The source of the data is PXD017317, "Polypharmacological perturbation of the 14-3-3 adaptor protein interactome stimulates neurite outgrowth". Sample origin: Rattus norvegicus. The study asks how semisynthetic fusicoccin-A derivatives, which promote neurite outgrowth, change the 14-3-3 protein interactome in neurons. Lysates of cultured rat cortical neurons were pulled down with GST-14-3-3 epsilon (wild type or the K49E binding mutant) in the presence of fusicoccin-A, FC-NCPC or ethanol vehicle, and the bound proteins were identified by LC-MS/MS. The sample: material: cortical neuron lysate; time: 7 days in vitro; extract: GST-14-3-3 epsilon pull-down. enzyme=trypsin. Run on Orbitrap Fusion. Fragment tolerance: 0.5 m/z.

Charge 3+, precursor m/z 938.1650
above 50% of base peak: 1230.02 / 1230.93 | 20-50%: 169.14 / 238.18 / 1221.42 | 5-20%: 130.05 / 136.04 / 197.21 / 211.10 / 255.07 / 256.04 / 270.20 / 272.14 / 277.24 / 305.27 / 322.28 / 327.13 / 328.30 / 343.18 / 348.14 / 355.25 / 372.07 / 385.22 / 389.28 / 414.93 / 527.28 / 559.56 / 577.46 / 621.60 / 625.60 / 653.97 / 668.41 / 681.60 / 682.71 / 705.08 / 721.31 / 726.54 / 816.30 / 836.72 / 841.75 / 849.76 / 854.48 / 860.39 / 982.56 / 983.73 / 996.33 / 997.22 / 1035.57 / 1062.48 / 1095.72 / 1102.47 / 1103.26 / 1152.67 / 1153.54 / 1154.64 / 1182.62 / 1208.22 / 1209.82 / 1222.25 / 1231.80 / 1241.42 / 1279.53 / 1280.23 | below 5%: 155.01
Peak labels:
ion	m/z
b3-H2O	238.18
y2-NH3 or b6(2+)	255.07
b3	256.04
y2	272.14
a4	327.13
b4	355.25
y3	385.22
y5	527.28
y7	726.54
y8	854.48
y9	982.56
y17(2+)	996.33
y10	1095.72
y19(2+)	1102.47
y20(2+)	1152.67
y22(2+)	1230.02
Candidates, best first: {"ASPVPGTPDRLQC[Carbamidomethyl]QPLLQQAQAAIPR": "98%"}
Modifications: carbamidomethylation on C13 | Monoisotopic mass: 2811.4814 Da | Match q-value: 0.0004 | Protein's organism: Rattus norvegicus | Residues whose order the peaks leave open: A1-P3, P5-G6, P8-D9, R10-L16, A20-Q21, P25-R26